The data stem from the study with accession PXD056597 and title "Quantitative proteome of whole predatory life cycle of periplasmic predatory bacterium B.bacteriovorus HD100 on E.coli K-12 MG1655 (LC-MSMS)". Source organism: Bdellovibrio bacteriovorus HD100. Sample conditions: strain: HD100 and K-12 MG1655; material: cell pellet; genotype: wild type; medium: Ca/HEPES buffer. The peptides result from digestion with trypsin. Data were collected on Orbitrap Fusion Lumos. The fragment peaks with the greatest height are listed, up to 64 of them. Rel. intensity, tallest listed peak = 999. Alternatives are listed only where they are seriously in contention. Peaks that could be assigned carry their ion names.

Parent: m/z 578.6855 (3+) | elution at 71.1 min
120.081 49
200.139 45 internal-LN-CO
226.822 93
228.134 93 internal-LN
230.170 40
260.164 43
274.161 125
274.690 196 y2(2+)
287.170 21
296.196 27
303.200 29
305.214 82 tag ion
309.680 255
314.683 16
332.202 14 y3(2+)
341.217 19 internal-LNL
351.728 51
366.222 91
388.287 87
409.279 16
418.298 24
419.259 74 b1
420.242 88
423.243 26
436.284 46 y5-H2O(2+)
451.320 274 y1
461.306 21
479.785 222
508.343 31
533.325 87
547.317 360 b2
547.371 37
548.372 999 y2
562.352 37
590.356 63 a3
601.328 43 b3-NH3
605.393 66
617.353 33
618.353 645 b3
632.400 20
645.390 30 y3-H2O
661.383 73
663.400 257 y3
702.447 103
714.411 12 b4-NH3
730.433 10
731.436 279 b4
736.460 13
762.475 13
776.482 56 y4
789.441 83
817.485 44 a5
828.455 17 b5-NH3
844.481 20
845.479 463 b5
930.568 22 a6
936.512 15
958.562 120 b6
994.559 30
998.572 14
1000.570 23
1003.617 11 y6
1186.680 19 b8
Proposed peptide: [TMTpro]-NQALNLIDPK[TMTpro]
Confidence: 99%
Modified residues: a TMTpro tag on the N-terminus and a TMTpro tag on K10 | Calculated mass: 1733.0333 Da | Error: +0.8 ppm | Share of listed intensity explained: 68% | Backbone bonds with an ion: 9 of 9 | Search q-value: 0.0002 | Protein: Uncharacterized protein (Bd3518, Q6MHM3) | Location: 54-63 | Organism: Bdellovibrio bacteriovorus | Residues whose order the peaks leave open: none